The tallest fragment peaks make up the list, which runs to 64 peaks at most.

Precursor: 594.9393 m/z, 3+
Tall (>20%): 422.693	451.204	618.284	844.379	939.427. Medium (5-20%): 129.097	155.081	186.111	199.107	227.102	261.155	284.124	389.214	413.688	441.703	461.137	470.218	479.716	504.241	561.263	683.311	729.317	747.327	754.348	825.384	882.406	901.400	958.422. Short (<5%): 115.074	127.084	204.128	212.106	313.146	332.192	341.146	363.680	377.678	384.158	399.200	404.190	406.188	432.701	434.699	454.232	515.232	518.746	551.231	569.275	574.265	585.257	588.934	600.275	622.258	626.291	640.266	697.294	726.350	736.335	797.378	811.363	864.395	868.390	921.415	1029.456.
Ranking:
1. GKGPGGDGGAAGGPEGGN(+0.98)GAGGK [0.99]
Formula: C70H111N25O30
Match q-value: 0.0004
Organism: Heligmosomoides polygyrus
Neutral mass: 1781.796 Da
Assigned peaks: 261.155 = y3 +GGK, 332.192 = y4 +A, 389.214 = y5 +G, 504.241 = y6 +N(+0.98), 561.263 = y7 +G, 618.284 = y8 +G, 747.327 = y9 +E, 844.379 = y10 +P, 422.693 = y10 2+, 901.400 = y11 +G, 451.204 = y11 2+, 958.422 = y12 +G, 479.716 = y12 2+, 1029.456 = y13 +A, 515.232 = y13 2+, 626.291 = b8, 683.311 = b9 +G, 754.348 = b10 +A, 377.678 = b10 2+, 825.384 = b11 +A, 882.406 = b12 +G, 441.703 = b12 2+, 939.427 = b13 +G, 470.218 = b13 2+, 518.746 = b14 2+ +P, 729.317 = y9-H2O, 413.688 = y10-H2O 2+, 736.335 = b10-H2O, 404.190 = b11-H2O 2+, 864.395 = b12-H2O, 432.701 = b12-H2O 2+, 921.415 = b13-H2O, 574.265 = b15-H2O 2+, 726.350 = a10, 588.934 = p-H2O 3+, 155.081 = internal-GP, 199.107 = internal-PE-CO, 227.102 = internal-PE, 284.124 = internal-GPE, 341.146 = internal-GGPE

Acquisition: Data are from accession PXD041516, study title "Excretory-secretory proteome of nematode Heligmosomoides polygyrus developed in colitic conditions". Organism: Heligmosomoides polygyrus bakeri. Proteins were cut into peptides with trypsin. MS instrument: LTQ Orbitrap Elite.